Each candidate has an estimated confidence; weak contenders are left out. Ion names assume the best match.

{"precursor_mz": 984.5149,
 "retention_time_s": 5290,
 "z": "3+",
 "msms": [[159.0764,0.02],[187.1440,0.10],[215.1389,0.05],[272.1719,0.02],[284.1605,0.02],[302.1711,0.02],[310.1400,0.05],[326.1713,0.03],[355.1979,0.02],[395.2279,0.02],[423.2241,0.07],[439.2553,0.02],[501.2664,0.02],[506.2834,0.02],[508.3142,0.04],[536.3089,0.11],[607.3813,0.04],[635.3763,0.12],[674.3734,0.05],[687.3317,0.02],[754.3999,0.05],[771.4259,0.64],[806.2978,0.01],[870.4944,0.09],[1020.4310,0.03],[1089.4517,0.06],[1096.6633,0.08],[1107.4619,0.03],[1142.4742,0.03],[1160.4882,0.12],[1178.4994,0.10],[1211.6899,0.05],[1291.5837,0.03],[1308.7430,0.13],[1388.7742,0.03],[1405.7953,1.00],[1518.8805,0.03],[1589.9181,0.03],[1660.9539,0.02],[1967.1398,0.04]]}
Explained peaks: 272.1719 y2; 506.2834 y4; 674.3734 y6; 771.4259 y7; 870.4944 y8; 1096.6633 y10; 1211.6899 y11; 1308.7430 y12; 1405.7953 y13; 1518.8805 y14; 1589.9181 y15; 1660.9539 y16; 215.1389 b2; 302.1711 b3; 501.2664 b5; 687.3317 b7; 1020.4310 b10; 1107.4619 b11; 1178.4994 b12; 1291.5837 b13; 754.3999 y7-NH3; 1388.7742 y13-NH3; 284.1605 b3-H2O; 355.1979 b4-H2O; 1089.4517 b11-H2O; 1160.4882 b12-H2O; 187.1440 a2; 159.0764 internal SA; 310.1400 internal PPD; 326.1713 internal PDL; 423.2241 internal IPPD; 439.2553 internal PDLL; 536.3089 internal PPDLL; 635.3763 internal PPDLLV
Top candidate: TLSAQGESMDSALAAIPPDLLVPPAPHPR 99%
Modified residues: none | Calculated mass: 2950.5222 Da | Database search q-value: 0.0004 | Measured neutral mass: 2950.523 Da

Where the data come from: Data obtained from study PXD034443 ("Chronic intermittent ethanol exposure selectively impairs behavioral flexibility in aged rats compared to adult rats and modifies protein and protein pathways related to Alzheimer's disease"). Species sampled: Rattus norvegicus. Proteins were digested with trypsin. The instrument was Q Exactive HF.